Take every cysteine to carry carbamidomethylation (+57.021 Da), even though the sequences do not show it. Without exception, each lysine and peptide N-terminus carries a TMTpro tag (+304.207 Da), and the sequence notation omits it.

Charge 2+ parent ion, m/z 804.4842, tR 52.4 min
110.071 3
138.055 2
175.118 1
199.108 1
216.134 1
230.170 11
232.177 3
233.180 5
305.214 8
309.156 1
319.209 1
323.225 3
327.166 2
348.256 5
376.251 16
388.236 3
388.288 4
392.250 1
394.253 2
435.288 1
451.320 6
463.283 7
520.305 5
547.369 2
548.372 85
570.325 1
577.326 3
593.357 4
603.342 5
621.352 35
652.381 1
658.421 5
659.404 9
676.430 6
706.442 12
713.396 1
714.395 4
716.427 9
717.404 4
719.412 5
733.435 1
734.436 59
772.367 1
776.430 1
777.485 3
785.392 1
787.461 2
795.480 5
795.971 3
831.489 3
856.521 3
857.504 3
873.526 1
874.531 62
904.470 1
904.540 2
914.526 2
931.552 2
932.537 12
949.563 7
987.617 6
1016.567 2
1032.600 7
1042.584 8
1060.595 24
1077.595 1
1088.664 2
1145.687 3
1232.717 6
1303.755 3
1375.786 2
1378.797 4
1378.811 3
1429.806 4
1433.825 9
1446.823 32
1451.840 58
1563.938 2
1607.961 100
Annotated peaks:
  1607.961 precursor
  548.372 y(2)
  874.531 y(5)
  734.436 b(5)
  621.352 b(4)
  1060.595 b(8)
  376.251 b(1)
  932.537 b(7)
  706.442 a(5)
  716.427 b(5)-H2O
  659.404 y(3)-NH3
  305.214 cleaved tag
  1042.584 b(8)-H2O
  463.283 b(2)
  1032.600 a(8)
  451.320 y(1)
  1232.717 y(9)
  987.617 y(6)
  676.430 y(3)
  603.342 b(4)-H2O
  795.480 precursor-H2O^2
  520.305 b(3)
  658.421 y(3)-H2O
  348.256 a(1)
  593.357 a(4)
  1145.687 y(8)
  777.485 y(4)
  795.971 precursor-NH3^2
  831.489 b(6)
  856.521 y(5)-H2O
  857.504 y(5)-NH3
  914.526 b(7)-H2O
  327.166 int PTQ
  904.540 a(7)
  1088.664 y(7)
  309.156 int PTQ-H2O
  435.288 a(2)
  199.108 int PT
Proposed sequence: ASGTLPTQPK (firm, 99%)
Modified residues: only the fixed ones
Molecular formula: C59[13C]14H124N14[15N]4O21
Calculated mass: 1606.9540 Da
Precursor mass error: -0.1 ppm
Explained intensity: 73%
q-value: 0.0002
From protein: Eukaryotic translation initiation factor 4E nuclear import factor 1 (Eif4enif1, A0A8I6A9M0)
Protein's organism: Rattus norvegicus
Precursor neutral mass: 1606.954 Da
Order not shown by the fragments: none

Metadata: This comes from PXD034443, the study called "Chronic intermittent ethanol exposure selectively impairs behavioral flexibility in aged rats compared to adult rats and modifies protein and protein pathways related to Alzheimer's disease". In terms of species, the sample is from Rattus norvegicus. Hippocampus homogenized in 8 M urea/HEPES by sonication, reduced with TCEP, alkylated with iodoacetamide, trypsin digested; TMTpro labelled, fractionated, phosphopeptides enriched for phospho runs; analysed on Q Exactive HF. Sample details: material: hippocampus; time: young adult (8 weeks old at start); tmt mix: ethanol gavage and water gavage rats; fraction: 8. Digested with trypsin. Instrument used: Q Exactive HF.